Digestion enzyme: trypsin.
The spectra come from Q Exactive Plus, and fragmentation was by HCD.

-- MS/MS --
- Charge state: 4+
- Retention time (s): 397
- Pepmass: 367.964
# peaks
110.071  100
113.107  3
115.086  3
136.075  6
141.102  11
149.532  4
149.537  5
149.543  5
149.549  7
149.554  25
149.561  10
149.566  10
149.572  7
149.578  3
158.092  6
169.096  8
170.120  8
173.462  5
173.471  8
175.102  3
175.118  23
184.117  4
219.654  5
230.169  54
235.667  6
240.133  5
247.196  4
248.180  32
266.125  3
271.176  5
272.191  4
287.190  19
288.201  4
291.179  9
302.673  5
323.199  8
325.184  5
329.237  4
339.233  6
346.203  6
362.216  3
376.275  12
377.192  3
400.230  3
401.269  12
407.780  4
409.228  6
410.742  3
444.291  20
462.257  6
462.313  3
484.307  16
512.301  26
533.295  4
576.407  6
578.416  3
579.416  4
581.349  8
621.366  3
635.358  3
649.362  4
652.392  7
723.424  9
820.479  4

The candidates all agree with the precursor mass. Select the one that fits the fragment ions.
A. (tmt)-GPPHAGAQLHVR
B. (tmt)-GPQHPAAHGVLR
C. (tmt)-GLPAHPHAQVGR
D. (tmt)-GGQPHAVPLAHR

Option B: (tmt)-GPQHPAAHGVLR. Matched b and y ions stand at 6 for A, 15 for B, 2 for C and 2 for D.

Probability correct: 99%
Ion assignments:
ion	m/z
y1 +R	175.118
y2 +L	288.201
y4 +GV	444.291
y5 +H	581.349
y5²⁺	291.179
y6 +A	652.392
y7 +A	723.424
y7²⁺	362.216
y8 +P	820.479
y8²⁺	410.742
b1 +(tmt)-G	287.190
b3 +PQ	512.301
b4 +H	649.362
b4²⁺	325.184
b6²⁺ +PA	409.228
y1-NH3	158.092
y2-NH3	271.176
y6-NH3	635.358
a3	484.307
a4	621.366
internal PA-CO	141.102
internal PA	169.096
internal PAA	240.133
internal QH	266.125
internal HPAA	377.192
H immonium	110.071
intact tag	230.169